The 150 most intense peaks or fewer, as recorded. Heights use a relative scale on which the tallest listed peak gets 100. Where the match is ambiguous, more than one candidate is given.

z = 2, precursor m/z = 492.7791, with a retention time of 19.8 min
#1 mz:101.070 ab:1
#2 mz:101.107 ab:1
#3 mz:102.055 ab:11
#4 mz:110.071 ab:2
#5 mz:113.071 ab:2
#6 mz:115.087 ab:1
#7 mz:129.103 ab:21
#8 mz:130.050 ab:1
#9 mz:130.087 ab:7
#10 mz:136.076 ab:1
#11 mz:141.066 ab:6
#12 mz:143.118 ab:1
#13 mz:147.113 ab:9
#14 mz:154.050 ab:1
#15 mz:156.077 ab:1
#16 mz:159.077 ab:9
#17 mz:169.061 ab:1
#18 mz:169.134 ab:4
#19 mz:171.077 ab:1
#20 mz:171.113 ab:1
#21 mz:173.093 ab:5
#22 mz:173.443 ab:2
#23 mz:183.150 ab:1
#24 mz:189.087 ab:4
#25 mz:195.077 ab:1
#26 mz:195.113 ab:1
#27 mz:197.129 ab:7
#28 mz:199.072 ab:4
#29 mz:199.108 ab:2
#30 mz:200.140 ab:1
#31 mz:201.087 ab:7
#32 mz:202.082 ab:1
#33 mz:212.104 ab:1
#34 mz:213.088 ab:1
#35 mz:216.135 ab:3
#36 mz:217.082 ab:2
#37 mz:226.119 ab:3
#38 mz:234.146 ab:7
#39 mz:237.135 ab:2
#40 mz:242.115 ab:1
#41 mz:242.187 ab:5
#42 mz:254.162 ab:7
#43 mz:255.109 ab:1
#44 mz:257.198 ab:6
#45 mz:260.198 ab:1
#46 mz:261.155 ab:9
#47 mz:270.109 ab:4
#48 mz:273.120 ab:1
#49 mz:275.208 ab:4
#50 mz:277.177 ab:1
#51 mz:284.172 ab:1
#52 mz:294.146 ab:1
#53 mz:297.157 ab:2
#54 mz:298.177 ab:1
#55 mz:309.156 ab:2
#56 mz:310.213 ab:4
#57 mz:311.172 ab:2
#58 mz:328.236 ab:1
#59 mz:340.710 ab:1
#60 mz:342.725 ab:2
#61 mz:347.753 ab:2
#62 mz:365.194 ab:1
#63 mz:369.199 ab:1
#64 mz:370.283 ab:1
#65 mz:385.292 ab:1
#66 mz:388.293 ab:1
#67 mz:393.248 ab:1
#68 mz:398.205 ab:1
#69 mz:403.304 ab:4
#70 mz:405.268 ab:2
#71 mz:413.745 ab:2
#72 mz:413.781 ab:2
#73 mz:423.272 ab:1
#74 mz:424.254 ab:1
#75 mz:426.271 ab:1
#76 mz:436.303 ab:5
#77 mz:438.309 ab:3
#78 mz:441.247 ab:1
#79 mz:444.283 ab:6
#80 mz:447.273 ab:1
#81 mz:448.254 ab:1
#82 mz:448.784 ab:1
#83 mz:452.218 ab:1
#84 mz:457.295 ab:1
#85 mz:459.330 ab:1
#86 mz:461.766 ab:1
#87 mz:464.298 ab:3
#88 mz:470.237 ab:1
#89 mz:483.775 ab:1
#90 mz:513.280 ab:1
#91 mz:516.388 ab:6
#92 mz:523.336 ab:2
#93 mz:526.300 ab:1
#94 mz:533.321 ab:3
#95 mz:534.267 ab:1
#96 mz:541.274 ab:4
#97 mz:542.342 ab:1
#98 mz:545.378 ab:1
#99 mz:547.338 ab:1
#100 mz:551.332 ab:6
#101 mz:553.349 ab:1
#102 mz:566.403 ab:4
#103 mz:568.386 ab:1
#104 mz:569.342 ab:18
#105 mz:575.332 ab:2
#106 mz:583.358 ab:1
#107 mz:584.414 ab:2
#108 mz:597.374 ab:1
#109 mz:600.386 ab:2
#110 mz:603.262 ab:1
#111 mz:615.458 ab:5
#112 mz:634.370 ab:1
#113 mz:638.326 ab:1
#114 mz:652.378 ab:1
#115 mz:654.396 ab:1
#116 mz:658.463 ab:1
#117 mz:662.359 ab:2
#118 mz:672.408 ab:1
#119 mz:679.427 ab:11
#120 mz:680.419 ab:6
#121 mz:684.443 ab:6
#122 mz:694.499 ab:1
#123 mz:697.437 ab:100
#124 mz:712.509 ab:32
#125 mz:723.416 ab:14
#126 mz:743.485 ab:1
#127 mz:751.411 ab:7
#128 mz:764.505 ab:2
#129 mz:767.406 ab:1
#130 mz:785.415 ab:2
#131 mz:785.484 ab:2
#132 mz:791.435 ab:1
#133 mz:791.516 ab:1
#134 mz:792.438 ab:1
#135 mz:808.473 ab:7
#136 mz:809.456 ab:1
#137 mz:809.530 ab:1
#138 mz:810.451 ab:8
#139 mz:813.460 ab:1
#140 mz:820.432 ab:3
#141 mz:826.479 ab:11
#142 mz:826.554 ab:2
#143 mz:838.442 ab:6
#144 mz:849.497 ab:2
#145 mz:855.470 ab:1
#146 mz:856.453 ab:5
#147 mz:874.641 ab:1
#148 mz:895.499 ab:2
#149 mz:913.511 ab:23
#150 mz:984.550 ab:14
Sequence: ASEPRPLSK (confidence 0.99)
Formula: C42H73N13O14; Calculated mass: 983.5400 Da; Backbone bonds with an ion: 8 of 8; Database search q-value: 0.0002; Source protein: Uncharacterized protein C1orf198 (C1orf198, Q9H425); Observed mass: 983.544 Da
Ion assignments: 101.107 -> K immonium, 102.055 -> E immonium, 129.103 -> y1-18, 130.087 -> y1-17, 141.066 -> b2-18, 147.113 -> y1, 159.077 -> b2, 189.087 -> int. SE-28, 199.072 -> int. SE-18, 216.135 -> y2-18, 217.082 -> int. SE, 234.146 -> y2, 254.162 -> int. PR, 270.109 -> b3-18, 298.177 -> int. PLS, 340.710 -> y6-17^2, 413.745 -> y7^2, 426.271 -> y4-18, 444.283 -> y4, 448.254 -> y8-18^2, 464.298 -> int. PRPL, 470.237 -> int. SEPR, 483.775 -> parent-18^2, 513.280 -> a5, 541.274 -> b5, 551.332 -> int. PRPLS, 583.358 -> y5-17, 600.386 -> y5, 638.326 -> b6, 679.427 -> y6-18, 697.437 -> y6, 723.416 -> a7, 751.411 -> b7, 808.473 -> y7-18, 809.456 -> y7-17, 810.451 -> a8, 820.432 -> b8-18, 826.479 -> y7, 838.442 -> b8, 895.499 -> y8-18, 913.511 -> y8, 984.550 -> parent
Likely co-fragmented peptide: AETPQAKKI (2+, m/z 493.29): 201.087 -> b2, 260.198 -> y2, 388.293 -> y3, 459.330 -> y4, 684.443 -> y6, 785.484 -> y7

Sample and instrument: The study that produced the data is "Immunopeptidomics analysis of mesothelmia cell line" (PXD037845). Sample: Homo sapiens. Cryomilled cells lysed in IGEPAL buffer; HLA-I complexes captured with W6/32 antibody, eluted with 10% acetic acid, RP-HPLC fractionated into 48 fractions concatenated to 10; nanoLC C18 Orbitrap Fusion DDA, HCD, no enzyme. The peptides went into the measurement without being digested by a protease. For these measurements the instrument was Orbitrap Fusion.